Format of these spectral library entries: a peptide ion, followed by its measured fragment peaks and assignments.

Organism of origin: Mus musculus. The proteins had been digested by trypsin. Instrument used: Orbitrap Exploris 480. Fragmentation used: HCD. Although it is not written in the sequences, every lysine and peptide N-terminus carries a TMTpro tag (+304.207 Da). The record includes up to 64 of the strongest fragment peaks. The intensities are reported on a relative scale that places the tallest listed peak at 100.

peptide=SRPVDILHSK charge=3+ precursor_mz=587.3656
430.255 : 100 [b5^2+]
538.356 : 87 [y2]
859.502 : 82 [b5]
802.481 : 80
800.475 : 76
801.980 : 62
175.120 : 58
799.977 : 58
784.363 : 54
564.825 : 45
675.416 : 42 [y3]
1085.672 : 41 [b7]
451.323 : 39 [y1]
485.213 : 38
1057.675 : 37 [a7]
357.154 : 35
489.258 : 35
611.869 : 33 [b8^2+]
1447.834 : 32
799.478 : 31
474.234 : 30
842.476 : 30 [b5-NH3]
1437.808 : 30
1222.732 : 28 [b8]
1439.806 : 28
791.966 : 27
217.083 : 27
1445.825 : 27
305.216 : 24 [intact tag]
230.172 : 24
1449.844 : 24
631.319 : 23
972.584 : 22 [b6]
598.299 : 21
658.392 : 21 [y3-NH3]
901.585 : 19 [y5]
793.975 : 18
1451.843 : 17
791.468 : 17
543.339 : 17 [b7^2+]
338.211 : 17 [y3^2+]
757.460 : 16
664.390 : 16
581.957 : 16
1194.732 : 16 [y8-H2O]
597.872 : 16 [y8-H2O^2+]
655.385 : 15 [b9^2+]
531.324 : 15 [b2-NH3]
173.130 : 15
424.735 : 15
360.760 : 15
529.342 : 15
260.156 : 15
957.539 : 15
702.863 : 14
744.405 : 14
913.410 : 13
120.082 : 13
803.387 : 13
1435.813 : 13
570.304 : 13
312.158 : 13 [PVD internal]
635.410 : 12
694.351 : 12
Est. probability: 99%